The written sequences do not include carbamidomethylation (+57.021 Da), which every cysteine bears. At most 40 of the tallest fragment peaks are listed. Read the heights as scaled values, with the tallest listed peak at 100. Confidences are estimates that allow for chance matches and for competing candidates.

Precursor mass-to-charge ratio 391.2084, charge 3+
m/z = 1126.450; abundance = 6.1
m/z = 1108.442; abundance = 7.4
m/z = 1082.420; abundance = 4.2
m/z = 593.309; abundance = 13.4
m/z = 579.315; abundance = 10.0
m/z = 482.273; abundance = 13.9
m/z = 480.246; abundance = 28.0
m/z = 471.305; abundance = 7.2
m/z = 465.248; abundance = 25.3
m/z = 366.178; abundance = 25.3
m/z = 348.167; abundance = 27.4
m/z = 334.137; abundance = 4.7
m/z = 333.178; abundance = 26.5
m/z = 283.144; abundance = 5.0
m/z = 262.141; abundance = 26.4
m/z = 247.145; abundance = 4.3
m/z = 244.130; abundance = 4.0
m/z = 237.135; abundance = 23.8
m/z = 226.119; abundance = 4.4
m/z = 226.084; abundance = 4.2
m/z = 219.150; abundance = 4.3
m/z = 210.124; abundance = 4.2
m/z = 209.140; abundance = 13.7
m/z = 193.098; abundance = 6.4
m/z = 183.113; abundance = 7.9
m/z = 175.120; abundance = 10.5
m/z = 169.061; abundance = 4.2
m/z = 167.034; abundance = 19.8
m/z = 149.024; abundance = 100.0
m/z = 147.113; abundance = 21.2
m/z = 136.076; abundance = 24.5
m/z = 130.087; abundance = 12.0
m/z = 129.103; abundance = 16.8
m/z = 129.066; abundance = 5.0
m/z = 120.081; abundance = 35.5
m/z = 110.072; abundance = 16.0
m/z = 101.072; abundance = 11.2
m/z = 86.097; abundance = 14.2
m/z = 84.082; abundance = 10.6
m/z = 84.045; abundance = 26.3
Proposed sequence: HVEVQVFADK
Posterior probability: 99%
Next best: n/a
Mods: none; Precursor error: +0.0 ppm; Cleavages seen: 8 of 9; Protein match: Uncharacterized protein (SMACR_01282, A0A8S8ZXI4); Taxon: Sordaria macrospora; Observed mass: 1170.603 Da; Order not shown by the fragments: H1-V2
Labelled peaks:
m/z = 1126.450; abundance = 6.1; ion = unknown
m/z = 1108.442; abundance = 7.4; ion = unknown
m/z = 1082.420; abundance = 4.2; ion = unknown
m/z = 593.309; abundance = 13.4; ion = b5
m/z = 579.315; abundance = 10.0; ion = y5
m/z = 482.273; abundance = 13.9; ion = unknown
m/z = 480.246; abundance = 28.0; ion = y4
m/z = 471.305; abundance = 7.2; ion = unknown
m/z = 465.248; abundance = 25.3; ion = b4
m/z = 366.178; abundance = 25.3; ion = b3
m/z = 348.167; abundance = 27.4; ion = b3-H2O
m/z = 334.137; abundance = 4.7; ion = unknown
m/z = 333.178; abundance = 26.5; ion = y3
m/z = 283.144; abundance = 5.0; ion = unknown
m/z = 262.141; abundance = 26.4; ion = y2
m/z = 247.145; abundance = 4.3; ion = int VF
m/z = 244.130; abundance = 4.0; ion = y2-H2O
m/z = 237.135; abundance = 23.8; ion = b2
m/z = 226.119; abundance = 4.4; ion = unknown
m/z = 226.084; abundance = 4.2; ion = unknown
m/z = 219.150; abundance = 4.3; ion = int VF-CO
m/z = 210.124; abundance = 4.2; ion = unknown
m/z = 209.140; abundance = 13.7; ion = a2
m/z = 193.098; abundance = 6.4; ion = unknown
m/z = 183.113; abundance = 7.9; ion = unknown
m/z = 175.120; abundance = 10.5; ion = unknown
m/z = 169.061; abundance = 4.2; ion = unknown
m/z = 167.034; abundance = 19.8; ion = unknown
m/z = 149.024; abundance = 100.0; ion = unknown
m/z = 147.113; abundance = 21.2; ion = y1
m/z = 136.076; abundance = 24.5; ion = unknown
m/z = 130.087; abundance = 12.0; ion = y1-NH3
m/z = 129.103; abundance = 16.8; ion = y1-H2O
m/z = 129.066; abundance = 5.0; ion = unknown
m/z = 120.081; abundance = 35.5; ion = Imm-F
m/z = 110.072; abundance = 16.0; ion = Imm-H
m/z = 101.072; abundance = 11.2; ion = Imm-Q
m/z = 86.097; abundance = 14.2; ion = unknown
m/z = 84.082; abundance = 10.6; ion = Imm-K-NH3
m/z = 84.045; abundance = 26.3; ion = Imm-E-H2O

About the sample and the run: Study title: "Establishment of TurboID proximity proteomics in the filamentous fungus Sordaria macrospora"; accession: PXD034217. This one is from Sordaria macrospora. Conditions of this sample: material: mycelium; medium: Sordaria Westergaard's medium with 50 nM biotin and 40 mg/L arginine; time: 4 days growth; treatment: biotin boost 10 µM, 30 min; extract: biotin affinity purification (Strep-Tactin). Protein digestion was performed with trypsin. Tandem mass spectra were obtained on Q Exactive HF. Note that fragments of known charge are reported as if singly charged.